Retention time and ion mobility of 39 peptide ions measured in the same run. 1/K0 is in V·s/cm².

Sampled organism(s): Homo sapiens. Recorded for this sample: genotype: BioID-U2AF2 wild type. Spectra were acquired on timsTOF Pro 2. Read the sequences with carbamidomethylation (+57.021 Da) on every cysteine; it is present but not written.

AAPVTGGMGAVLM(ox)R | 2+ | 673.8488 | 58.4 min | 1.061
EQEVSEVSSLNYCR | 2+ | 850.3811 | 53.6 min | 1.090
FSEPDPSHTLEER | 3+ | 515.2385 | 49.2 min | 0.796
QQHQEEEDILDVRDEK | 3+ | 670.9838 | 43.3 min | 0.962
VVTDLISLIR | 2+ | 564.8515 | 86.4 min | 0.892
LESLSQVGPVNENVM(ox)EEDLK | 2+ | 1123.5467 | 66.8 min | 1.249
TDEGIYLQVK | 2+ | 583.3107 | 56.8 min | 0.937
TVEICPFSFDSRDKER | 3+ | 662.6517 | 76.9 min | 0.858
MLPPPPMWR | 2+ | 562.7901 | 68.6 min | 0.888
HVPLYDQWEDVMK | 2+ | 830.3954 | 74.3 min | 1.109
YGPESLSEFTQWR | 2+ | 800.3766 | 79.0 min | 1.025
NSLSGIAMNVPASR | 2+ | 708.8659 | 60.0 min | 0.997
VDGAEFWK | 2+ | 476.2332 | 56.9 min | 0.819
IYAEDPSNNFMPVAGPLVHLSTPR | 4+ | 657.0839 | 84.6 min | 0.955
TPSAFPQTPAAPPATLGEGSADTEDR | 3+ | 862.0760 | 67.2 min | 1.012
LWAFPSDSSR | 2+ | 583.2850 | 63.9 min | 0.925
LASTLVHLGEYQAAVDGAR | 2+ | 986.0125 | 66.7 min | 1.226
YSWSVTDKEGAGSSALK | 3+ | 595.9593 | 51.9 min | 0.858
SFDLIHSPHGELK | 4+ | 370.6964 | 52.5 min | 0.768
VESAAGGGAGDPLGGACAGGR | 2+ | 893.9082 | 43.9 min | 1.094
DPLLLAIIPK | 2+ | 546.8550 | 94.6 min | 0.914
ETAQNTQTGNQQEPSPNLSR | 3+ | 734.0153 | 35.8 min | 0.911
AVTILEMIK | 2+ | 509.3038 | 78.5 min | 0.863
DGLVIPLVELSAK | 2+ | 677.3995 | 94.0 min | 0.985
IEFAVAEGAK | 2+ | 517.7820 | 53.7 min | 0.876
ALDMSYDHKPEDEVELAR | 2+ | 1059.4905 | 56.1 min | 1.232
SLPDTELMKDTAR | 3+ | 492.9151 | 52.7 min | 0.852
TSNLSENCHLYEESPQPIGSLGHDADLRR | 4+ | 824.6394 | 58.9 min | 1.017
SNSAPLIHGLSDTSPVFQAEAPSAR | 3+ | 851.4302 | 72.7 min | 0.969
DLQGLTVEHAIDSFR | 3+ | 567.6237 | 78.7 min | 0.852
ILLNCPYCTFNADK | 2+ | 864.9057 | 67.6 min | 1.105
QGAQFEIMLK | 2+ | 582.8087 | 66.2 min | 0.946
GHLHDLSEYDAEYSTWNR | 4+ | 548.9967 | 57.7 min | 0.868
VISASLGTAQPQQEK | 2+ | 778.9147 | 44.4 min | 1.052
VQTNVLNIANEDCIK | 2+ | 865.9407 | 66.3 min | 1.097
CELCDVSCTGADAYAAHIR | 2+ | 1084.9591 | 58.4 min | 1.220
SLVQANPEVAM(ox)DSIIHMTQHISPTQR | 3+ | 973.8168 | 75.1 min | 1.119
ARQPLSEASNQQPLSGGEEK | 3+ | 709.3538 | 38.3 min | 0.903
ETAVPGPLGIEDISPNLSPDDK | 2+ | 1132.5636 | 84.4 min | 1.283